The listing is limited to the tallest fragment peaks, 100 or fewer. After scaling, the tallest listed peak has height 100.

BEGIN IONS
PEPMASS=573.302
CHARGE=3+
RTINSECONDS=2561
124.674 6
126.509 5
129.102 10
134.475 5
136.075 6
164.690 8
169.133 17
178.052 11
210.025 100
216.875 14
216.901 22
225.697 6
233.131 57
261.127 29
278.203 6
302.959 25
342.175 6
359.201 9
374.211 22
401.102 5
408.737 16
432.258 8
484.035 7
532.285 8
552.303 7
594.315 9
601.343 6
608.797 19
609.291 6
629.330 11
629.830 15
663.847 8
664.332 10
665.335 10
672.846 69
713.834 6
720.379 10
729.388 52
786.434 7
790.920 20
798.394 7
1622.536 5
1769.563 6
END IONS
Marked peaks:
129.102: y1-H2O
233.131: a2
261.127: b2
374.211: b3
408.737: y6^2
432.258: y3
532.285: b5
629.330: y11^2
629.830: y11^2+i
663.847: y12-H2O^2
664.332: y12-NH3^2
672.846: y12^2
720.379: y13-H2O^2
729.388: y13^2
Best hit: M(+15.99)LISAASPDIRDREK 0.90
Modified residues: oxidation on M1; Chemical formula: C71H124N22O25S; Theoretical neutral mass: 1716.8829 Da; Backbone bonds with an ion: 6 of 14; Source protein: Transcription factor E2F7 (E2F7, Q96AV8); Protein positions: 89-103; Taxon: Homo sapiens; Precursor neutral mass: 1716.884 Da

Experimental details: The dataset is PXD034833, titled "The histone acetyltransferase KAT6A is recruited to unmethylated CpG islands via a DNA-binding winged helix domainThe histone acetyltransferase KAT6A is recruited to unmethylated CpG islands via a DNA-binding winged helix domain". Origin (species): Homo sapiens. The sample: strain: HEK293; material: cells; extract: FLAG immunoprecipitation. Digestion was done with trypsin. Recorded with HCD fragmentation (instrument: Q Exactive HF).